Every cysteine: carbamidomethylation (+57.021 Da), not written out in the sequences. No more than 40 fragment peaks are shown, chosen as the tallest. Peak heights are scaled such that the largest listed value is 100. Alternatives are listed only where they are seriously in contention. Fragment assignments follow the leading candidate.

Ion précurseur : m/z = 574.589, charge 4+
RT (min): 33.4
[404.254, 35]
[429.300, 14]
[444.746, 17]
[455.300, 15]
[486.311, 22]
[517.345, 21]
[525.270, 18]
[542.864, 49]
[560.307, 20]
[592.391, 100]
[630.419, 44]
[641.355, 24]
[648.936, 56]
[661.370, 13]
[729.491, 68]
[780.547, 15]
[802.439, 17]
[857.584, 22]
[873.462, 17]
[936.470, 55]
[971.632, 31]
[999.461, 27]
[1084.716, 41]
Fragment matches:
404.254 → y4
429.300 → y8 2+
455.300 → internal-VLNK
486.311 → y9 2+
525.270 → b5-NH3
542.864 → y10 2+
592.391 → y11 2+
630.419 → y6
641.355 → b6
648.936 → y12 2+
729.491 → y7
857.584 → y8
971.632 → y9
999.461 → b9
1084.716 → y10
Proposed sequence: LKDANVDDQIVLNKVLLVGTK (confidence 90%)
Modified residues: none | Elemental formula: C102H179N27O32 | Theoretical neutral mass: 2294.3209 Da | Bond coverage: 9 of 20 | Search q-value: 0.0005 | Precursor neutral mass: 2294.327 Da | Stretches of unproven order: L1-V6, D7-Q9, V18-K21

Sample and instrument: Sample source (organism): Arabidopsis thaliana. Sample conditions: material: rosette leaf, StrepTactin affinity eluate. Protease used: trypsin. Spectra from Q Exactive.